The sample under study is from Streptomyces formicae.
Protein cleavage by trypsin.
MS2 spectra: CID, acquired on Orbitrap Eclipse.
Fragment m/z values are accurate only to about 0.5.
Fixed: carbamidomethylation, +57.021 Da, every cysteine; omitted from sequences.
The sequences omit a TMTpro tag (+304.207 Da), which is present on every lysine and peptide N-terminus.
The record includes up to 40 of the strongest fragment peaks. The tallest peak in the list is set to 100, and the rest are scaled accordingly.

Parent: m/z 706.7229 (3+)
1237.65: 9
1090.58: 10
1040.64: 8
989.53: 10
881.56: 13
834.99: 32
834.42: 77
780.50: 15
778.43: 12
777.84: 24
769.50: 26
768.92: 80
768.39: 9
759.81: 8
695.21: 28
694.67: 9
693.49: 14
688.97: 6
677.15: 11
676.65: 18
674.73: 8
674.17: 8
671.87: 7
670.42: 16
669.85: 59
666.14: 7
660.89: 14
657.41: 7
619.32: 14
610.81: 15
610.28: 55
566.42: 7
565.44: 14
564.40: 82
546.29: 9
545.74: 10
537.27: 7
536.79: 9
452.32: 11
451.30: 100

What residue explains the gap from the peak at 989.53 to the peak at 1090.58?
The residue mass of threonine (T) is 101.05, which matches the gap of 101.05.

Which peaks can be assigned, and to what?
[(451.30, "y1"), (564.40, "y2"), (693.49, "y3"), (780.50, "y4"), (881.56, "y5"), (989.53, "b8"), (1090.58, "b9"), (545.74, "b9^2"), (1237.65, "b10"), (619.32, "b10^2"), (669.85, "b11^2"), (777.84, "b13^2"), (834.42, "b14^2"), (657.41, "b4-H2O"), (536.79, "b9-H2O^2"), (610.28, "b10-H2O^2"), (660.89, "b11-H2O^2"), (768.92, "b13-H2O^2"), (452.32, "y1 M+1")]

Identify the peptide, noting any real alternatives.
GLEAGGEATFTSELK, 0.99

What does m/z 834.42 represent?
The peak at m/z 834.42 is b14^2: the first 14 residues (GLEAGGEATFTSEL), charge 2+.

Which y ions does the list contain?
y1, y2, y3, y4 and y5.

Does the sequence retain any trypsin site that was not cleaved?
Missed sites: 0.

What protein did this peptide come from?
Trigger factor (tig, A0A291Q7S0), residues 205 to 219.